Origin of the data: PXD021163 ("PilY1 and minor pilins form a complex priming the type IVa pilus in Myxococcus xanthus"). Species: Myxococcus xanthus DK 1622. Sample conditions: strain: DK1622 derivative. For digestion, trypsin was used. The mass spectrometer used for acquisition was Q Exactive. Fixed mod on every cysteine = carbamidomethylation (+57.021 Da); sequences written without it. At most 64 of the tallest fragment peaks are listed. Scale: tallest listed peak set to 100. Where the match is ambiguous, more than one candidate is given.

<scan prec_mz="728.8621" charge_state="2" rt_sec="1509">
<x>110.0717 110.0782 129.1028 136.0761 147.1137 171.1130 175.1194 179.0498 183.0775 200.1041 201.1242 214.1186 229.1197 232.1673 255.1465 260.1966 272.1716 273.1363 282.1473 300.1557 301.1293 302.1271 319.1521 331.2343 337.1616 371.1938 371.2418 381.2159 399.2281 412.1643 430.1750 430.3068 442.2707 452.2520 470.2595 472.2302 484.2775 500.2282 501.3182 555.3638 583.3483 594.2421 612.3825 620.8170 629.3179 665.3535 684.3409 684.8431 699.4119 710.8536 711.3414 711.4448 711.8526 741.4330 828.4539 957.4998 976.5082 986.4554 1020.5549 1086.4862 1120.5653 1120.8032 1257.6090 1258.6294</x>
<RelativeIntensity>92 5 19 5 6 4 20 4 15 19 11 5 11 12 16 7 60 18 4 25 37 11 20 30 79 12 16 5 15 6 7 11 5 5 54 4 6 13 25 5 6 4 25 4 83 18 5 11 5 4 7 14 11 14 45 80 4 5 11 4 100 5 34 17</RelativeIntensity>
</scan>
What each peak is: y1 +R (175.1194), y2 +P (272.1716), y3 +V (371.2418), y5 +AI (555.3638), y6 +G (612.3825), y7 +E (741.4330), y8 +S (828.4539), y9 +E (957.4998), y10 +Y (1120.5653), y11 +H (1257.6090), y11^2 (629.3179), b2 +AQ (200.1041), b3 +H (337.1616), b4 +Y (500.2282), b10 (1086.4862), y2-17 (255.1465), y12-18^2 (684.3409), y12-17^2 (684.8431), b2-17 (183.0775), b3-18 (319.1521), a4 (472.2302), internal-HY-28 (273.1363), internal-HY (301.1293), internal-EGAI (371.1938), internal-HYE-18 (412.1643), internal-HYE (430.1750), immonium H (110.0717), immonium Y (136.0761)
Peptide: AQHYESEGAIVPR, probability 0.99
Modifications: none | Molecular formula: C63H97N19O21 | Precursor error: -0.7 ppm | Intensity explained: 68% | Bonds covered: 10 of 12 | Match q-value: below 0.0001 | Species: Myxococcus xanthus | Neutral mass: 1455.710 Da | Stretches of unproven order: A1-Q2, A9-I10